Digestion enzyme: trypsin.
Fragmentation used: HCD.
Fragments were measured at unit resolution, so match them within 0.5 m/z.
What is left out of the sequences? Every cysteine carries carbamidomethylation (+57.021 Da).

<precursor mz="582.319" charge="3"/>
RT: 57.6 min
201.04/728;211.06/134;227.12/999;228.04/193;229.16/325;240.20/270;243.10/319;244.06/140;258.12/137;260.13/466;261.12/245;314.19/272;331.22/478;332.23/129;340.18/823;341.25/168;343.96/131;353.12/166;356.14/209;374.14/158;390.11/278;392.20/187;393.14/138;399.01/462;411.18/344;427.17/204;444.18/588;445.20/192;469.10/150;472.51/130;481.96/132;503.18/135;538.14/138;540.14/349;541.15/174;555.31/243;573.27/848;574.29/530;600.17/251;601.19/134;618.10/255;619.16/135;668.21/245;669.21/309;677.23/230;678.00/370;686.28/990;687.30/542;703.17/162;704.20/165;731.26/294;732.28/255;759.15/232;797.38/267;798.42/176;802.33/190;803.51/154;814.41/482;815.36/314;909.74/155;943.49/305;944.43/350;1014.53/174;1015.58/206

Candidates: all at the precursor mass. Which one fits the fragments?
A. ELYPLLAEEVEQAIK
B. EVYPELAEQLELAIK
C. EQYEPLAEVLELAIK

Answer: B (EVYPELAEQLELAIK).

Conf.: 0.99
What each peak is:
a2	201.04
b2-H2O	211.06
b2	229.16
y2	260.13
y3	331.22
b3-H2O	374.14
b3	392.20
y4-NH3	427.17
y4	444.18
y4 iso1	445.20
y8++	472.51
y5-H2O or y10-H2O++	555.31
y5	573.27
b5-H2O	600.17
b5	618.10
b5 iso1	619.16
y12++	677.23
y6	686.28
y6 iso1	687.30
b6	731.26
y13++	759.15
y7-NH3	797.38
y7-NH3 iso1	798.42
b7	802.33
y7	814.41
y7 iso1	815.36
y8	943.49
y9	1014.53